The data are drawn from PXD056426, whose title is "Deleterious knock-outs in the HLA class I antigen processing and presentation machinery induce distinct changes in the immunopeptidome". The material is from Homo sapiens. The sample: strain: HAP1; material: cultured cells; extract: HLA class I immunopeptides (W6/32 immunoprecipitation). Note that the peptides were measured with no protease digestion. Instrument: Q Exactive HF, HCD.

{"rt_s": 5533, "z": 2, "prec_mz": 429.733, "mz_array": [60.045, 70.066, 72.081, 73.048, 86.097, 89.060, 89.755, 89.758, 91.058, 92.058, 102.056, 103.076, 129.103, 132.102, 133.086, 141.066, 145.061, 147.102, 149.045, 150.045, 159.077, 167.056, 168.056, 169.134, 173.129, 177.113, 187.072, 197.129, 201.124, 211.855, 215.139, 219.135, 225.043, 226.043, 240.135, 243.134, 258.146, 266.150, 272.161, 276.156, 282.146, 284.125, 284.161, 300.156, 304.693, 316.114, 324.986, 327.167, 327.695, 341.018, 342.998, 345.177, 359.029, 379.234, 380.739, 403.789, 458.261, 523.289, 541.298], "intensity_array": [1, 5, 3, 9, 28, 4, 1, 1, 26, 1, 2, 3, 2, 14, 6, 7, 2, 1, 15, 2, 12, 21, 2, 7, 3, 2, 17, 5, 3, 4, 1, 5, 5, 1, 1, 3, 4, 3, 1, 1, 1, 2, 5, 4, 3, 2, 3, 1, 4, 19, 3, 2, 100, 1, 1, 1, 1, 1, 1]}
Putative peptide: GEPVSLGSL
Confidence: 0.98
Elemental formula: C37H63N9O14; Intensity explained: 28%; Cleavages seen: 5 of 8; Measured neutral mass: 857.451 Da; Residues whose order the peaks leave open: G1-E2, V4-L6
What each peak is:
ion	m/z
imm(S)	60.045
imm(P)	70.066
imm(V)	72.081
imm(L/I)	86.097
imm(E)	102.056
y1	132.102
a2	159.077
b2	187.072
y2-18	201.124
y2	219.135
y3-18	258.146
PVS-18 internal	266.150
y3	276.156
b3	284.125
PVS internal	284.161
SLGS internal	345.177
y5-18	458.261
PVSLGS internal	541.298